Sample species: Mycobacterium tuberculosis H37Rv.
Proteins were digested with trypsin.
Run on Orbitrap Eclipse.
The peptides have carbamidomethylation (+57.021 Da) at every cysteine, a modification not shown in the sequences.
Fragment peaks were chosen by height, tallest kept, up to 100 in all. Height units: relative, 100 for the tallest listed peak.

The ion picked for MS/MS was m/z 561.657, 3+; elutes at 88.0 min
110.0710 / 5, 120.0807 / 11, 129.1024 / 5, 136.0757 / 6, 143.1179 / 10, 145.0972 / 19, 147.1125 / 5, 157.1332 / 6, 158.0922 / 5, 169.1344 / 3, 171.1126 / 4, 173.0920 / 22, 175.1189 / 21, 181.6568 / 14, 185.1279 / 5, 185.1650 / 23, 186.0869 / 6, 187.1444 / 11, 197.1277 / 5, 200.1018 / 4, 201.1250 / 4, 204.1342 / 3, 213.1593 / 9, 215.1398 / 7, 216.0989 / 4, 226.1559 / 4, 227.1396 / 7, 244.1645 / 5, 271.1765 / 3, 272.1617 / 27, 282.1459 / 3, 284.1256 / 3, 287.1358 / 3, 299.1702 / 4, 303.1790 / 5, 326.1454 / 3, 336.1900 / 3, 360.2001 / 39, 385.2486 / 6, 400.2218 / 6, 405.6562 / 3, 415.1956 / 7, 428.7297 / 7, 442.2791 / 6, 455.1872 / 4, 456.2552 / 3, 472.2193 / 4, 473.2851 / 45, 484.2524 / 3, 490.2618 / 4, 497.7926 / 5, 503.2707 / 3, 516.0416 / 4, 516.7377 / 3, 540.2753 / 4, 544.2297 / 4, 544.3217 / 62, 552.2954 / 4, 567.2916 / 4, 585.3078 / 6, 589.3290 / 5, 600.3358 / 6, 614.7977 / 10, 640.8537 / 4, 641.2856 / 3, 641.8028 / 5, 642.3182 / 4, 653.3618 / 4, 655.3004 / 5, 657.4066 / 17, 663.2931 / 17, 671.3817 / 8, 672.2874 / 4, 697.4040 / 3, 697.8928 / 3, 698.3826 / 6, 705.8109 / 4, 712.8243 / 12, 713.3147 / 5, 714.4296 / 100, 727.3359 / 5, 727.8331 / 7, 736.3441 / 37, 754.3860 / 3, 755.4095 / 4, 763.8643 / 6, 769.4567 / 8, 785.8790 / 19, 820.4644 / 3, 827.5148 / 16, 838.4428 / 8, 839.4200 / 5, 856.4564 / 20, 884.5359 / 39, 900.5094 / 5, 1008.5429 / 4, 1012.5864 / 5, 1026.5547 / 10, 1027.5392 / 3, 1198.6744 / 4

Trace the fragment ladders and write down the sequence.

For the precursor at m/z 561.657 in charge state 3+, the neutral mass is 1681.949 Da.

y series, read from the C-terminus, beginning at water plus a proton (19.018):
y1 175.1189: +156.1011 = R
y2 303.1790: +128.0601 = Q
y3 360.2001: +57.0211 = G
y4 473.2851: +113.0850 = L/I
y5 544.3217: +71.0366 = A
y6 657.4066: +113.0849 = L/I
y7 714.4296: +57.0230 = G
y8 827.5148: +113.0852 = L/I
y9 884.5359: +57.0211 = G
y10 1012.5864: +128.0505 = Q
Between the last y ion and the whole peptide (MH+): 670.37 = an unresolved gap

b series, read from the N-terminus, beginning at a proton (1.007):
b2 173.0920: +172.0847 = a gap that may be A + T (this step gives no order)
b3 272.1617: +99.0697 = V
b4 385.2486: +113.0869 = L/I
b? 600.3358: +215.0872 = a gap that may be N + T, or Q + S (this step gives no order)
b? 671.3817: +71.0459 = A
b? 856.4564: +185.0747 = a gap that may be A + N, or G + Q (this step gives no order)
b? 1026.5547: +170.0983 = a gap that may be A + V, or G + L/I (this step gives no order)

These singly charged ions give only part of the sequence: (172.0847 Da)VL(215.0872 Da)AQGLGLALGQR. Each L may be isoleucine.

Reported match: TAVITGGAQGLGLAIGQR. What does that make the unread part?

172.0847 = TA (calculated 172.085)
215.0872 = TGG (calculated 215.091)
Calculated mass 1681.948 Da; observed 1681.949 Da.

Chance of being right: 0.99
Assignments: 175.1189: y1, 303.1790: y2, 360.2001: y3, 473.2851: y4, 544.3217: y5, 657.4066: y6, 714.4296: y7, 827.5148: y8, 884.5359: y9, 1012.5864: y10, 173.0920: b2, 272.1617: b3, 385.2486: b4, 600.3358: b7, 671.3817: b8, 856.4564: b10, 1026.5547: b12, 158.0922: y1-NH3, 456.2552: y4-NH3, 697.4040: y7-NH3, 640.8537: y14-H2O²⁺, 697.8928: y15-NH3²⁺, 653.3618: b8-H2O, 838.4428: b10-H2O, 839.4200: b10-NH3, 1008.5429: b12-H2O, 145.0972: a2, 244.1645: a3, 143.1179: int(AV-CO), 157.1332: int(LA-CO), 171.1126: int(AV), 185.1279: int(LA), 185.1650: int(VI-CO), 186.0869: int(QG), 187.1444: int(IT-CO), 197.1277: int(IT-H2O), 200.1018: int(AQ), 213.1593: int(VI), 215.1398: int(IT), 216.0989: int(TGG), 287.1358: int(TGGA), 299.1702: int(QGL)